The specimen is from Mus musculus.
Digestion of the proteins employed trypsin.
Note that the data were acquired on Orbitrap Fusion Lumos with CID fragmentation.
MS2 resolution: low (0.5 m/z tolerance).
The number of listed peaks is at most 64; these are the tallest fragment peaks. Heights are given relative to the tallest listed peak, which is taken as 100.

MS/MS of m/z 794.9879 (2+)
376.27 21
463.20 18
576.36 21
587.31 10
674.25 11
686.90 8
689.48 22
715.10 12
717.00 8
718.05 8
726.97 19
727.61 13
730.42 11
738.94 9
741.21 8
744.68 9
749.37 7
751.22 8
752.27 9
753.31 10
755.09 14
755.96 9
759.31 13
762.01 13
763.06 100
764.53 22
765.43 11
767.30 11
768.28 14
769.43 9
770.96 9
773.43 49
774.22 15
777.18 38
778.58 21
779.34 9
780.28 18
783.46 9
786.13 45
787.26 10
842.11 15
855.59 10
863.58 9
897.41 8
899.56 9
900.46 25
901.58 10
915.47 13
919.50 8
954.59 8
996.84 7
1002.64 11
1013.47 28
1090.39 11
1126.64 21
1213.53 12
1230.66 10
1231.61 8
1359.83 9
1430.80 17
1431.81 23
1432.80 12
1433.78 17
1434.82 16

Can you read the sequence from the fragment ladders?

Precursor at m/z 794.9879 and 2+, hence neutral mass 1587.961 Da.

y series read C-terminus first; origin at water plus a proton (19.018):
y1 376.27: +357.25 = K(+229.16)
y2 463.20: +86.93 = S
y3 576.36: +113.16 = L/I
y4 689.48: +113.12 = L/I
y6 915.47: +225.99 = a gap that may be E + P, or L/I + L/I (this step gives no order)
y7 1002.64: +87.17 = S
y9 1230.66: +228.02 = a gap that may be D + L/I, or E + V, or M + P, or N + N (this step gives no order)
Beyond the last y ion, up to the whole peptide (MH+): 358.31 = E with the terminal +229.16

b series, read from the N-terminus, starting from a proton (1.007):
b? 587.31: +586.30 = tentatively K(+229.16), after taking off the terminal +229.16
b? 674.25: +86.94 = S
b? 900.46: +226.21 = a gap that may be E + P, or L/I + L/I (this step gives no order)
b? 1013.47: +113.01 = L/I
b? 1126.64: +113.17 = L/I
Last b ion to whole peptide (MH+, less water): 444.32 = a gap that may be K(+229.16) + S (this step gives no order)

So far the sequence reads (tmt)-E<228.02>S<226.21>LLSK(tmt), with masses in place of the unread parts. Read L as L or I.

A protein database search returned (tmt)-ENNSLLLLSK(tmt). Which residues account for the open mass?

Gap 228.02 -> NN (228.086)
Gap 226.21 -> LL (226.168)
Calculated mass 1587.960 Da; observed 1587.961 Da.

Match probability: 99%
Fragment ions: [(786.13, "p-H2O 2+"), (1013.47, "b7"), (900.46, "b6"), (689.48, "y4"), (376.27, "y1"), (576.36, "y3"), (1126.64, "b8"), (463.20, "y2"), (915.47, "y6"), (1002.64, "y7"), (674.25, "b4"), (1230.66, "y9"), (587.31, "b3"), (901.58, "b6 isotope"), (1231.61, "y9 isotope")]